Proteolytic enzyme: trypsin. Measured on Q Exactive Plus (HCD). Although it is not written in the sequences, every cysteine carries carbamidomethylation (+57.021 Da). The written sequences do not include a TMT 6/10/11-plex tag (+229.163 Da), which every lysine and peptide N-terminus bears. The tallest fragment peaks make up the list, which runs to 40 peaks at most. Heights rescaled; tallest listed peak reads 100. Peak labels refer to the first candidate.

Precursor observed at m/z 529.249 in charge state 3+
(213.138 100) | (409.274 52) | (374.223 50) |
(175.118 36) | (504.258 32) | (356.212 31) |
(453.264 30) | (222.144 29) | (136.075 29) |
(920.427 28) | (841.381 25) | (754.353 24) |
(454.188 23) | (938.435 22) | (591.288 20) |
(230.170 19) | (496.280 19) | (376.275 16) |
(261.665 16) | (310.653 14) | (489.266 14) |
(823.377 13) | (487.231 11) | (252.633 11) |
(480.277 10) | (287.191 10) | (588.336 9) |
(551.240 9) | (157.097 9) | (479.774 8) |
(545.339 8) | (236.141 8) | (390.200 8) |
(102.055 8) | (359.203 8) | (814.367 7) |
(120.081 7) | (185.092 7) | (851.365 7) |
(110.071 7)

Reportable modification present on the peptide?
Yes, list phosphorylation on S2.

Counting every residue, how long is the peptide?
The peptide is 12 residues long.

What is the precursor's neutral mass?
Taking the proton mass 1.00728 off the m/z and then multiplying by 3 gives 1584.725 Da.

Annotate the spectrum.
y1 +R at 175.118, y4 +PTM at 504.258, y4++ at 252.633, y5 +S at 591.288, y6 +Y at 754.353, y7 +S at 841.381, y8 +P at 938.435, b1 +G at 287.191, b2 +S(ph) at 454.188, b3 +P at 551.240, y4-NH3 at 487.231, y7-H2O at 823.377, y8-H2O at 920.427, b2-H3PO4 at 356.212, b3-H3PO4 at 453.264, b6-H2O at 814.367, int. PS-CO at 157.097, int. PS at 185.092, Y immonium at 136.075, cleaved tag at 230.170

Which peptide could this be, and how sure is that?
GS(ph)PPPSYSPTMR (confidence 0.99)